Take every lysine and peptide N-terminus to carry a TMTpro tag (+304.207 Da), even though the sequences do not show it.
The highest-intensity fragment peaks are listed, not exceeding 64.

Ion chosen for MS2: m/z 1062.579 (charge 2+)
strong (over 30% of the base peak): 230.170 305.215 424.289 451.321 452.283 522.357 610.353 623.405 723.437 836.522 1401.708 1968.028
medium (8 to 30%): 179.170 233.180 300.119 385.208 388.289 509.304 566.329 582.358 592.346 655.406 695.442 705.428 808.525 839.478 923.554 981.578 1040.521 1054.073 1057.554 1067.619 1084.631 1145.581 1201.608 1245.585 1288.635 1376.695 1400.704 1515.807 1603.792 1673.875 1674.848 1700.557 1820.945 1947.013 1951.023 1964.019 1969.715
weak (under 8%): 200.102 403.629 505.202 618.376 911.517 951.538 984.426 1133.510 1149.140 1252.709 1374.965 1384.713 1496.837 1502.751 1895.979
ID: FGTLLSGSW[+31.9898]DTTAK
ID confidence: fairly confident, 90%
Other contenders: none
Molecular formula: C83[13C]14H152N18[15N]4O30 | Monoisotopic mass: 2123.1396 Da | Explained intensity: 63% | Species: Mus musculus
Ion assignments:
- 305.22: cleaved tag
- 424.29: a1
- 451.32: y1
- 452.28: b1
- 509.30: b2
- 522.36: y2
- 582.36: a3
- 592.35: b3-H2O
- 610.35: b3
- 623.41: y3
- 695.44: a4
- 705.43: b4-H2O
- 723.44: b4
- 808.53: a5
- 836.52: b5
- 839.48: y5
- 923.55: b6
- 1040.52: y6-NH3
- 1054.07: precursor-NH3²⁺
- 1057.55: y6
- 1201.61: y8
- 1288.64: y9
- 1400.70: b10
- 1401.71: y10

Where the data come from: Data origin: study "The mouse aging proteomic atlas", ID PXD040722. The sample was taken from Mus musculus. Sample details: strain: C57BL/6J; genotype: wild type; mixed in run: ages 6, 15, 24 and 30 months. Proteolytic enzyme: trypsin. Mass spectrometer: Orbitrap Fusion Lumos.